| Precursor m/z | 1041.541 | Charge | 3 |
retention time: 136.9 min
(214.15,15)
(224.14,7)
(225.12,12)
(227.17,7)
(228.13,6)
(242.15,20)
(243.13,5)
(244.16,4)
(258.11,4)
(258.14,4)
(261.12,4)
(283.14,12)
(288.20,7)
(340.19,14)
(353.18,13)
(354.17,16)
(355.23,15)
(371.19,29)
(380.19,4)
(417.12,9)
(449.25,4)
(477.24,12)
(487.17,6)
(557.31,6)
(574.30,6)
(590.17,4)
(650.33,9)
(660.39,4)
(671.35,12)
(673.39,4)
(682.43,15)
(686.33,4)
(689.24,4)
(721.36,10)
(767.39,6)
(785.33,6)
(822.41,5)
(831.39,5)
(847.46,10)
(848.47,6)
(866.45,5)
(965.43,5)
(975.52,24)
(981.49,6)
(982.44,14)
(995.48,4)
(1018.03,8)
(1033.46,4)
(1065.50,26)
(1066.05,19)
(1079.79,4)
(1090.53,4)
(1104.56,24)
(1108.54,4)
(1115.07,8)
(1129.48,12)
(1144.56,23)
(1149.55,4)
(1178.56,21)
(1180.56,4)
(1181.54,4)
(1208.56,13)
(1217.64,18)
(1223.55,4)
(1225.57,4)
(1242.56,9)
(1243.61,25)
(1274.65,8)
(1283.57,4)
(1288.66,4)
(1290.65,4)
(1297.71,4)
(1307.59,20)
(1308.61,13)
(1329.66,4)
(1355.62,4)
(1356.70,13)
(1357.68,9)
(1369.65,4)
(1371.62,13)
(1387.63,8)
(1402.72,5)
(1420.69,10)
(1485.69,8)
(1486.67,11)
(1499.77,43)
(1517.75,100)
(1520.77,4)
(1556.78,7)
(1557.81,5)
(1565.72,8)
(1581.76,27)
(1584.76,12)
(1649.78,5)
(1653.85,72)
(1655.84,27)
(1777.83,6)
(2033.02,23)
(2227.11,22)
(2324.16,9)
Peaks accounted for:
ion	m/z
b2	227.17
internal GAL	242.15
internal PAN	283.14
y2	288.20
internal LEQ-H2O	353.18
b3	355.23
internal LEQ	371.19
internal PPAN	380.19
internal PPPAN	477.24
internal PPPPPA	557.31
internal PPPPAN	574.30
y7	673.39
y9	847.46
y10	975.52
y11	1104.56
y12	1217.64
y13	1288.66
y15	1402.72
y16	1499.77
y17	1556.78
y18	1653.85
y22	2033.02
y24	2227.11
y25	2324.16
Sequence: LIQISDEPPPPPANPGPGGALEQSSGGTAVLR (0.90)
PTMs: none | Chemical formula: C136H220N38O46 | Calculated mass: 3121.6044 Da | Observed mass: 3121.601 Da | Order taken from the database: I4-E7, P11-N14, G26-V30, L31-R32

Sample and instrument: This one is from Schistosoma mansoni. Sample conditions: material: male posterior third (back end); time: adult, 45 days after mouse infection; sex: male. Cleaved with trypsin.